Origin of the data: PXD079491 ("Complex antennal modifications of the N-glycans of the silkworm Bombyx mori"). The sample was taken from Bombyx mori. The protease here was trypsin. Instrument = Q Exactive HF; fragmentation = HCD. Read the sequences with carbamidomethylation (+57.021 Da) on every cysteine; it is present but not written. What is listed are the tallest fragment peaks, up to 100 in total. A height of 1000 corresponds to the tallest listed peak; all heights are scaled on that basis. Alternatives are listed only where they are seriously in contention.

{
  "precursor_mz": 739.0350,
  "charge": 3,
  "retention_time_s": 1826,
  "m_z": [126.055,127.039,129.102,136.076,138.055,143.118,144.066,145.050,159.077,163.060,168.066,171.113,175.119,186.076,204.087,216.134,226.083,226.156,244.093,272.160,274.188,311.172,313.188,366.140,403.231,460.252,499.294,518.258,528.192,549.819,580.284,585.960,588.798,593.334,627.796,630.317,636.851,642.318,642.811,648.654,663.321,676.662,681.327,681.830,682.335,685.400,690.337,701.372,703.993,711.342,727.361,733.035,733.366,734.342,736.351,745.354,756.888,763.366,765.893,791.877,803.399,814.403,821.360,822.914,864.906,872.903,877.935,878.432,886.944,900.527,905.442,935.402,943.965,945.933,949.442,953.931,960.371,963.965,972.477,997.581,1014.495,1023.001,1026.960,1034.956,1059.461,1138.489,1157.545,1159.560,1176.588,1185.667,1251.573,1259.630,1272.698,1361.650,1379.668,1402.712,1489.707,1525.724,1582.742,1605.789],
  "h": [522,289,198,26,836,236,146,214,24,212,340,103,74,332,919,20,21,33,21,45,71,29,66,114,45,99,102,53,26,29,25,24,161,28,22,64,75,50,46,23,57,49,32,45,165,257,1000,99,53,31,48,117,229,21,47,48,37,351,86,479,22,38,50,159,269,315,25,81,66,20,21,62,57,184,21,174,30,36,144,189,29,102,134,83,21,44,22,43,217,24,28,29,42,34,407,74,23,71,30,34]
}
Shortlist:
1. GLTGNQNEESSTPSKPKPTSR - confident, 99%
Modifications: none
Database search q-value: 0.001
Precursor neutral mass: 2214.083 Da
Peaks accounted for:
143.118,a2
171.113,b2
175.119,y1
272.160,b3
311.172,b4-H2O
313.188,internal PSK
460.252,y4
499.294,y9++
549.819,y10++
593.334,y11++
636.851,y12++
648.654,y18+++
682.335,y19+++
685.400,y6
701.372,y13++
733.035,p-H2O+++
733.366,p-NH3+++
756.888,y14-H2O++
765.893,y14++
814.403,y15-NH3++
822.914,y15++
877.935,y16-H2O++
878.432,b17++
886.944,y16++
900.527,y8
943.965,y17++
963.965,y18-NH3++
972.477,y18++
997.581,y9
1014.495,y19-NH3++
1023.001,y19++
1185.667,y11
1272.698,y12